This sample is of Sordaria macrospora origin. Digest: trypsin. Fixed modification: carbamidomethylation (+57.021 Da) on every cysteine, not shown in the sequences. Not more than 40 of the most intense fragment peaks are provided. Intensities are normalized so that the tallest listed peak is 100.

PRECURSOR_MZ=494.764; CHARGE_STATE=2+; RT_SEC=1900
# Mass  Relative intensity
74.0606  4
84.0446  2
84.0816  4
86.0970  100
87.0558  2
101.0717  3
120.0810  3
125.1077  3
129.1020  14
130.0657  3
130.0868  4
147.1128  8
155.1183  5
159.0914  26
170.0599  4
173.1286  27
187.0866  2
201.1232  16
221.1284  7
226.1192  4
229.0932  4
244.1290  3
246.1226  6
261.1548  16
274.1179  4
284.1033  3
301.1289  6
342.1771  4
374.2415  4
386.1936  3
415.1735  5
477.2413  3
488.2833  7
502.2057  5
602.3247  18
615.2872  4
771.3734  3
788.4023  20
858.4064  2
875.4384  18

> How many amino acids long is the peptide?
8 residues long.

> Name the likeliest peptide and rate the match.
  LSWNNINK (confidence 99%)

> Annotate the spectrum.
147.1128 y1+, 261.1548 y2+, 374.2415 y3+, 488.2833 y4+, 602.3247 y5+, 788.4023 y6+, 875.4384 y7+, 201.1232 b2+, 615.2872 b5+, 129.1020 y1-H2O+, 130.0868 y1-NH3+, 244.1290 y2-NH3+, 771.3734 y6-NH3+, 386.1936 y6-NH3++, 858.4064 y7-NH3+, 173.1286 a2+, 229.0932 NN internal, 246.1226 SW-CO internal, 274.1179 SW internal, 301.1289 WN internal, 342.1771 NNI internal, 415.1735 WNN internal, 502.2057 SWNN internal, 84.0816 K-NH3 immonium, 86.0970 L/I immonium, 87.0558 N immonium, 159.0914 W immonium

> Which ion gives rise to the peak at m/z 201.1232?
m/z 201.1232 is b2+: the first 2 residues (LS), charge 1+.

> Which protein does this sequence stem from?
Alpha-mannosidase (SMACR_00353, A0A8S8ZHH8), residues 430 to 437.

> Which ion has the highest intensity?
m/z 86.0970 is due to L/I immonium, that is, the immonium ion of leucine or isoleucine.

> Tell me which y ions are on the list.
y1, y2, y3, y4, y5, y6 and y7.